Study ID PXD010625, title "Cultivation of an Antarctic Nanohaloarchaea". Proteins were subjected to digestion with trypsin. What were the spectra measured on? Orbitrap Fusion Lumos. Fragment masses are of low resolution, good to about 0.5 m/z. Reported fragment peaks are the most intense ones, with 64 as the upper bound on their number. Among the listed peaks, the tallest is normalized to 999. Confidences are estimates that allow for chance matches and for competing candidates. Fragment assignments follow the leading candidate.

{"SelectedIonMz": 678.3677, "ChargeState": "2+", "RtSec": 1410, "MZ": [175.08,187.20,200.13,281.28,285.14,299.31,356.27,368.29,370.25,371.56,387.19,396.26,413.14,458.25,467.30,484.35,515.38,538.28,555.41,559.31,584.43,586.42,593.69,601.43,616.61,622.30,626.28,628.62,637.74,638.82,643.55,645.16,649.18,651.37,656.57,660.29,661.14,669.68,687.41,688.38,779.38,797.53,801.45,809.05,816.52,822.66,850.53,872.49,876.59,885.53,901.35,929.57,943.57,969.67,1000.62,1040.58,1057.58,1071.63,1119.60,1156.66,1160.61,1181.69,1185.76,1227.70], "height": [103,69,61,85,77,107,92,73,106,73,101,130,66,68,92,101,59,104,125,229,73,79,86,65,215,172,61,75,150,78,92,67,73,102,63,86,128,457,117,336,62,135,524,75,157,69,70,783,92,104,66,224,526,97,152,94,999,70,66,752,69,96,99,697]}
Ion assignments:
- y1, 175.08
- b2, 200.13
- b3-18, 281.28
- b3, 299.31
- y3-17, 370.25
- y3, 387.19
- b4-17, 396.26
- y4, 458.25
- b5-17, 467.30
- b5, 484.35
- b6-17, 538.28
- b6, 555.41
- y5, 559.31
- b7-17, 651.37
- precursor-18(2+), 669.68
- y6, 688.38
- b8-18, 779.38
- b8, 797.53
- y7, 801.45
- y8, 872.49
- y9, 943.57
- b10, 969.67
- y10-17, 1040.58
- y10, 1057.58
- y11, 1156.66
- b12, 1181.69
- y12, 1227.70
Possible peptides: {"KAVNAALETAPDR": "99%"}
Elemental formula: C57H98N18O20 | Monoisotopic mass: 1354.7205 Da | Error: +0.3 ppm | Intensity explained: 67% | Backbone bonds with an ion: 11 of 12 | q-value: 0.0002 | Order not fixed by the main ion series: P11-D12